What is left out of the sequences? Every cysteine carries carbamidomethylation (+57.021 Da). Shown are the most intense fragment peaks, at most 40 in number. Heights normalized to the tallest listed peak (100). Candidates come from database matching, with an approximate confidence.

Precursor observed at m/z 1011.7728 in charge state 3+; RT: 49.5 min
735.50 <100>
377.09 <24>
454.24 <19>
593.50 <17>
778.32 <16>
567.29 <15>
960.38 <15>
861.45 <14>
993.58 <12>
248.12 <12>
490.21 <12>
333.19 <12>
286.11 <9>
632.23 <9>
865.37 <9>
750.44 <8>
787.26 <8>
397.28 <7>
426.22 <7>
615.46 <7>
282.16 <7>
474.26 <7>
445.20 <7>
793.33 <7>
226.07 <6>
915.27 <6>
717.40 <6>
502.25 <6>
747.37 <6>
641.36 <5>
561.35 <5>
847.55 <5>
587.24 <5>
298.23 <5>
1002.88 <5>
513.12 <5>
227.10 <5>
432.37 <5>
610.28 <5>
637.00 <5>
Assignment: SCELPAEQSQCTGPESSPQVNDAEVGEK
Conf.: 99%
Mods: only the fixed ones | Molecular formula: C121H193N35O52S2 | Bond coverage: 16 of 27 | Protein's organism: Mus musculus | Stretches of unproven order: S1-C2, A6-E7, S9-G13, P14-S16, P18-Q19, G26-K28
Marked peaks:
ion	m/z
b2	248.12
y3	333.19
b3	377.09
y4	432.37
b4	490.21
y5	561.35
b5	587.24
y11++	593.50
y6	632.23
y12++	637.00
y7	747.37
b7	787.26
y15++	793.33
y8	861.45
b8	915.27
y9	960.38

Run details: The sample under study is from Mus musculus. Sample conditions: material: oncogene-expressing (E1A, HRas G12V) mouse embryonic fibroblasts; genotype: Rnf144b knockdown (shRNA); medium: DMEM with 10% FBS. Proteins were subjected to digestion with trypsin. For these measurements the instrument was Orbitrap Eclipse and fragmentation was done by HCD. Fragment tolerance: 0.5 m/z.